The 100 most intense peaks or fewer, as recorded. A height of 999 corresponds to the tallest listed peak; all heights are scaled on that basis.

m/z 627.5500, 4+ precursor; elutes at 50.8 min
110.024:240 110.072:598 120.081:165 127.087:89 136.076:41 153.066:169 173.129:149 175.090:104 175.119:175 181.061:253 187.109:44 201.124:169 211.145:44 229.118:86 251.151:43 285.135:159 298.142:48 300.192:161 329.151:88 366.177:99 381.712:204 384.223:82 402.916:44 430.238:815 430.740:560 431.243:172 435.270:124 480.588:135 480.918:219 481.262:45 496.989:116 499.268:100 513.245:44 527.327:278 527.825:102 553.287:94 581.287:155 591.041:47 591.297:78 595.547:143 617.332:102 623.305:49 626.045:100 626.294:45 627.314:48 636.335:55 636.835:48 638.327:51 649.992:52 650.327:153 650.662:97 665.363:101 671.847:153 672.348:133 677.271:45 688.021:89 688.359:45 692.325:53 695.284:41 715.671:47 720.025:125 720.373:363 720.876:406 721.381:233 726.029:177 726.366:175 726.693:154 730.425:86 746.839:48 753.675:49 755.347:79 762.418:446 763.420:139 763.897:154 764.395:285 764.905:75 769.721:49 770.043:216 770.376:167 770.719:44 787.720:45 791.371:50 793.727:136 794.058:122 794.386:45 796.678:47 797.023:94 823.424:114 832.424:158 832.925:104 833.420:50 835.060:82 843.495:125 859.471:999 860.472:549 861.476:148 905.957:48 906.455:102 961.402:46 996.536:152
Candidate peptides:
#1 Q[Deamidated]AMDIHFHSPAFQHPPTEFIR - 75%
#2 QAMDIHFHSPAFQHPPTEFIR as its M+1 isotope - 15%
Measured neutral mass: 2506.171 Da
Fragment annotation for the leading candidate: 110.072: imm H, 120.081: imm F, 175.119: y(1), 201.124: int DI-CO, 229.118: int DI, 251.151: int IH, 285.135: int HF, 366.177: int DIH, 381.712: y(6)++, 430.238: y(7)++, 430.740: y(7)++ M+1, 431.243: y(7)++ M+2, 435.270: y(3), 480.588: y(12)+++, 480.918: y(12)+++ M+1, 513.245: int DIHF, 581.287: int PAFQH, 623.305: precursor-NH3++++, 636.335: y(10)++, 636.835: y(10)++ M+1, 649.992: y(16)+++, 665.363: y(5), 671.847: y(11)++, 672.348: y(11)++ M+1, 692.325: b(12)++, 720.373: y(12)++, 720.876: y(12)++ M+1, 721.381: y(12)++ M+2, 726.029: y(18)+++, 726.366: y(18)+++ M+1, 762.418: y(6), 763.420: y(6) M+1, 763.897: y(13)++, 769.721: y(19)+++, 823.424: y(14)-H2O++, 832.424: y(14)++, 832.925: y(14)++ M+1, 833.420: y(14)++ M+2, 859.471: y(7), 860.472: y(7) M+1, 861.476: y(7) M+2, 905.957: y(15)++, 906.455: y(15)++ M+1, 996.536: y(8)

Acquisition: Material from Homo sapiens was analysed. How were the ions fragmented? By HCD.